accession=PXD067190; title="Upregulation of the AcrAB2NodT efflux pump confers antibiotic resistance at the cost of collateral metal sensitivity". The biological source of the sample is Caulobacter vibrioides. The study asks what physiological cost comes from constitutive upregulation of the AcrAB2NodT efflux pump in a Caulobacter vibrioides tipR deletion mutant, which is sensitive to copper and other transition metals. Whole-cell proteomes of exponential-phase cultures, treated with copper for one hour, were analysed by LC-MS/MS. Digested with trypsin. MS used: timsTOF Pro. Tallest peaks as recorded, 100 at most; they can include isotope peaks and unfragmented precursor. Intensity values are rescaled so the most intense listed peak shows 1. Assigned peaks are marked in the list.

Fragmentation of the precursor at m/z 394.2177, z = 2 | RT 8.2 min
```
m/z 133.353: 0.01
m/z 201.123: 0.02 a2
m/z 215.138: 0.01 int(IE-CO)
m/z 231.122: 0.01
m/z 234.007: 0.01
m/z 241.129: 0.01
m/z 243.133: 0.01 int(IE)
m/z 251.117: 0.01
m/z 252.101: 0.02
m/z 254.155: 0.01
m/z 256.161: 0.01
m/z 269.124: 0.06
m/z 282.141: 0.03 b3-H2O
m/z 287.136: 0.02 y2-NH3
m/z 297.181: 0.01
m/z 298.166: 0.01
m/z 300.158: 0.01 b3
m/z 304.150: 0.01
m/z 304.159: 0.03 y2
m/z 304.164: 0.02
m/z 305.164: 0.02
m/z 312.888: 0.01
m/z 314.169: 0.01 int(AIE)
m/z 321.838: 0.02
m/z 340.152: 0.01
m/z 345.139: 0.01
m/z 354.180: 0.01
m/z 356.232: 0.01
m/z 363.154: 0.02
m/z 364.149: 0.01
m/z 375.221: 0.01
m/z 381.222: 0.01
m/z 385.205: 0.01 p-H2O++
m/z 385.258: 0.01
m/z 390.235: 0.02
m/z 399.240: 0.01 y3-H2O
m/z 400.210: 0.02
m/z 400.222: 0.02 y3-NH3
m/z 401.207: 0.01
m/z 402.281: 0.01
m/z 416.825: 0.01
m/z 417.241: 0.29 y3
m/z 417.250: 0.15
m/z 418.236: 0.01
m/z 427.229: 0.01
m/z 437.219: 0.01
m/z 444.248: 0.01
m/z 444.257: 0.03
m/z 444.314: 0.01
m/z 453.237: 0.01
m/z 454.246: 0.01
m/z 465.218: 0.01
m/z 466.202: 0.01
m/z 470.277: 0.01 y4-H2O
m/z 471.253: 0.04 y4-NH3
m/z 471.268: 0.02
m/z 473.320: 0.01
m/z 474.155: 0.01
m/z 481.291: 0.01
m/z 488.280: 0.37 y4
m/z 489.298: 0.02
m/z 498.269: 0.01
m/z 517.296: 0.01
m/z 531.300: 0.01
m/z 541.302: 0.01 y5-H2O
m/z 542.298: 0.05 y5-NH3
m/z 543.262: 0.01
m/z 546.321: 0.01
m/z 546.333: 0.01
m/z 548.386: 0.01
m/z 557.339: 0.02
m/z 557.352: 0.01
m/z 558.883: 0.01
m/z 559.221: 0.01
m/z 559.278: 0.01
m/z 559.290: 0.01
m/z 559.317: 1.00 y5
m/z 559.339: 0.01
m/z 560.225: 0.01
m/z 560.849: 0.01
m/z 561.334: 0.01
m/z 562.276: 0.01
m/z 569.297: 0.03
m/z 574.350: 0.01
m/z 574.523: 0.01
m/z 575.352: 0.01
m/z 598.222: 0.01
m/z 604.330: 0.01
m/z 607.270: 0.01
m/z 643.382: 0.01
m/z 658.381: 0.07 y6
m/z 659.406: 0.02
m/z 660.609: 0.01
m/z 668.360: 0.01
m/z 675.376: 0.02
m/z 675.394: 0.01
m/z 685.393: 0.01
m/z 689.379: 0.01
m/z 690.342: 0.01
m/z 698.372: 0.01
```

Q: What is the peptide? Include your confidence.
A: EVAAIER
Confidence in the match: 99%

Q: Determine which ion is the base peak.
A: You are looking at y5 at m/z 559.317, which corresponds to the last 5 residues (AAIER), charge 1+.

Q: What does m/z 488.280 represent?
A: The peak at m/z 488.280 belongs to y4, i.e. the last 4 residues (AIER), charge 1+.